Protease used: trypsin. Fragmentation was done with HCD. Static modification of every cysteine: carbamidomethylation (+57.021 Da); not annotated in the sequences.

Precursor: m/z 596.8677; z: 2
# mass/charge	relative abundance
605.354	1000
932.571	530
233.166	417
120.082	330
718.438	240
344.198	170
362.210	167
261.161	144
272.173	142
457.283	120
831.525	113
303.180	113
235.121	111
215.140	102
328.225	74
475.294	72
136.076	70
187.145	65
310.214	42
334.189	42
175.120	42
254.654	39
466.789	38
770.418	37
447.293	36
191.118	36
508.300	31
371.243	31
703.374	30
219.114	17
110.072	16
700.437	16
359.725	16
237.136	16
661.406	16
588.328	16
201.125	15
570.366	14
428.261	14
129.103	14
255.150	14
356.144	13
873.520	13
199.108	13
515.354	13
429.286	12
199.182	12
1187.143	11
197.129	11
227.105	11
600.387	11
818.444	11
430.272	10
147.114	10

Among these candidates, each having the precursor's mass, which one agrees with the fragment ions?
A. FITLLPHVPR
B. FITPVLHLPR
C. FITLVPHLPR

Selected: A, FITLLPHVPR. Per candidate, the matched b and y ions number 14 for A, 7 for B and 10 for C.

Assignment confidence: 99%
Peak identities:
  175.120 y1
  272.173 y2
  371.243 y3
  508.300 y4
  605.354 y5
  303.180 y5^2
  718.438 y6
  359.725 y6^2
  831.525 y7
  932.571 y8
  466.789 y8^2
  261.161 b2
  362.210 b3
  475.294 b4
  255.150 y2-NH3
  588.328 y5-NH3
  344.198 b3-H2O
  457.283 b4-H2O
  570.366 b5-H2O
  233.166 a2
  187.145 IT-CO internal
  197.129 VP internal
  215.140 IT internal
  235.121 PH internal
  237.136 HV internal
  310.214 ITL-H2O internal
  328.225 ITL internal
  334.189 PHV internal
  110.072 H immonium
  120.082 F immonium